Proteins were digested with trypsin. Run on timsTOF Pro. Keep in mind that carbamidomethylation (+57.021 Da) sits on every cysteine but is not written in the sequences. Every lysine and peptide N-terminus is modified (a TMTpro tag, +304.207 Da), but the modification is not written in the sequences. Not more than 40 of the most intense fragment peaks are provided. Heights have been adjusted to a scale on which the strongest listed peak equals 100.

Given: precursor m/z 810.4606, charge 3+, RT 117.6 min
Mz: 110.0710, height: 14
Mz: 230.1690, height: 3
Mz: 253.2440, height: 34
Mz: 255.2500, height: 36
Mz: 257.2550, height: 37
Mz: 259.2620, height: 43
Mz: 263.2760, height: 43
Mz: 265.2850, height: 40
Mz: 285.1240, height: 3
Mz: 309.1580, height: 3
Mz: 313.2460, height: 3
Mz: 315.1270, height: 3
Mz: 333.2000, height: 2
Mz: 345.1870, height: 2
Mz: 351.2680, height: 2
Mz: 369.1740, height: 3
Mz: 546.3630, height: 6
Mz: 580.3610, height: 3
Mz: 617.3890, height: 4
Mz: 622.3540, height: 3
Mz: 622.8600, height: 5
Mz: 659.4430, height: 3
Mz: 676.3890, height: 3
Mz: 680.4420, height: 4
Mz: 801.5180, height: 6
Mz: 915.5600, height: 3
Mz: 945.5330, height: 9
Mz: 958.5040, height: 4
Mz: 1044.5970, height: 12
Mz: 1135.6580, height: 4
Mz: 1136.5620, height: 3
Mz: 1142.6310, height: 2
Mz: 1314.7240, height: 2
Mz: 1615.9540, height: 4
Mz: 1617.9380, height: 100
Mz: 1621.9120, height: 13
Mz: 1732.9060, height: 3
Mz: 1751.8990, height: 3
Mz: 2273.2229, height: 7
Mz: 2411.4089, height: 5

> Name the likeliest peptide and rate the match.
LQALANEQAAAVHEVEK (prob. 99%)

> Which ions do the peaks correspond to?
* 110.0710 = imm. H
* 546.3630 = b2+
* 580.3610 = y2+
* 617.3890 = b3+
* 801.5180 = b5+
* 915.5600 = b6+
* 945.5330 = y5+
* 1044.5970 = b7+
* 1314.7240 = b10+
* 1621.9120 = b13+
* 1732.9060 = b14-H2O+

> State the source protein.
Kinectin 1 (Ktn1, A0A8C2MDD5), residues 654 to 670; it is shared, with other genes numbering 1.

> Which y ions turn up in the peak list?
y2 and y5.

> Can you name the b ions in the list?
b2, b3, b5, b6, b7, b10 and b13.

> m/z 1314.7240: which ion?
m/z 1314.7240 is labelled b10+, which refers to the first 10 residues (LQALANEQAA), charge 1+.